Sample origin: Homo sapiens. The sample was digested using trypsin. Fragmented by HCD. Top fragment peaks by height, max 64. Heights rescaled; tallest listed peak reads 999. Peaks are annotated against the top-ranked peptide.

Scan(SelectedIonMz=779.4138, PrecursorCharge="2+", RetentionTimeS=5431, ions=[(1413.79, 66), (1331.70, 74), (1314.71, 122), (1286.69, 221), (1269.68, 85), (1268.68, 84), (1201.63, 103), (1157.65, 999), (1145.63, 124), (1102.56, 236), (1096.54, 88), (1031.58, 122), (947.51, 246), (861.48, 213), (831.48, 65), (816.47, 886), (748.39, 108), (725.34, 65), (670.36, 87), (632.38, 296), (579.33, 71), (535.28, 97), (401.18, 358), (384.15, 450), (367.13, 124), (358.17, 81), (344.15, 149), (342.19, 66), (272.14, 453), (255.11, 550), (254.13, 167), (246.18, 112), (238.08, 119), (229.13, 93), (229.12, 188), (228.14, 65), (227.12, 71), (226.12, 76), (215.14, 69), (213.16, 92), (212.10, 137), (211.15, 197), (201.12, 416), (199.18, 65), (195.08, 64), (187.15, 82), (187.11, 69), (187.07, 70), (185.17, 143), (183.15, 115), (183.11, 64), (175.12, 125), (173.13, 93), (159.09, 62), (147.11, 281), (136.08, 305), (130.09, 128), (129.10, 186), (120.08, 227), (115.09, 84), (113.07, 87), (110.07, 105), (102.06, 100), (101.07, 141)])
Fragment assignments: [(101.07, "imm(Q)"), (102.06, "imm(E)"), (120.08, "imm(F)"), (129.10, "y1-H2O"), (130.09, "y1-NH3"), (147.11, "y1"), (183.15, "int. PL-CO"), (211.15, "int. PL"), (226.12, "int. PQ"), (254.13, "b2-H2O"), (255.11, "b2-NH3"), (272.14, "b2"), (342.19, "int. PLM"), (384.15, "b3-NH3"), (401.18, "b3"), (579.33, "y10(2+)"), (632.38, "y5"), (670.36, "int. PSPQFI"), (725.34, "b6-NH3"), (816.47, "y7"), (947.51, "y8"), (1157.65, "y10"), (1268.68, "y11-H2O"), (1269.68, "y11-H2O+i"), (1286.69, "y11")]
Best hit: NR(cit)EPLMPSPQFIK, very strong, 99%
Mods: citrullination on R2; Precursor error: +7.0 ppm; Share of listed intensity explained: 59%; Bond coverage: 6 of 12; Protein: Mitochondrial import receptor subunit TOM70 (TOMM70, O94826); Precursor neutral mass: 1556.813 Da